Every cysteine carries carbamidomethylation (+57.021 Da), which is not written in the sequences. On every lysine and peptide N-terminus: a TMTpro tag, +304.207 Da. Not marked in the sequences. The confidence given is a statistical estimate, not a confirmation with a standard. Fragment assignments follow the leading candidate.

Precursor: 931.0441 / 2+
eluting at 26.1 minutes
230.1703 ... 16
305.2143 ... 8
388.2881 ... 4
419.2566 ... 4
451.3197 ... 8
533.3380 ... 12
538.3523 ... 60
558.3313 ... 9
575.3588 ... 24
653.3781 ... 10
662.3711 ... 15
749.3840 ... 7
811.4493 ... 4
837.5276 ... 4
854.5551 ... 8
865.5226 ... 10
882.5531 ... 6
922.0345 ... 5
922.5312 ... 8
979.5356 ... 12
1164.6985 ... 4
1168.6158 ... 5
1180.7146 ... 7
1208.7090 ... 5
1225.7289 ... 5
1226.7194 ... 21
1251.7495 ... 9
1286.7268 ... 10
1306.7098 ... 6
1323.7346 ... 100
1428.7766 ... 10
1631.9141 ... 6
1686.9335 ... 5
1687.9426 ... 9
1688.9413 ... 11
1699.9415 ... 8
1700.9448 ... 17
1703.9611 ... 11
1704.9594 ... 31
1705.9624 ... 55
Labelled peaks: 1323.73: b10 | 538.35: y2 | 575.36: b2 | 662.37: b10^2 | 979.54: y7 | 653.38: y3 | 865.52: b5-NH3 | 1286.73: y10 | 558.33: b2-NH3 | 922.53: prec-NH3^2 | 854.56: a5 | 305.21: tag ion | 451.32: y1 | 1180.71: a9 | 1306.71: b10-NH3 | 882.55: b5 | 1208.71: b9 | 922.03: prec-H2O^2 | 419.26: b1 | 811.45: y5
Call: NRPPLPAGTN[+0.9840]SK, very strong, 99%
Chemical formula: C69[13C]14H139N19[15N]4O24
Bond coverage: 7 of 11
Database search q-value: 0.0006
Source protein: Lamina-associated polypeptide 2, isoform alpha (TMPO, P42166)
Residues: 49-60
Species: Homo sapiens

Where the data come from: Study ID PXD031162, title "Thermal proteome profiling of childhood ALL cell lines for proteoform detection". Species: Homo sapiens. Experimental condition: material: cells; health: childhood B cell precursor acute lymphoblastic leukemia; extract: soluble protein after heat treatment; fraction: 56. Peptides were generated by digestion with trypsin. The mass spectrometer used was Q Exactive HF, with HCD as the fragmentation method.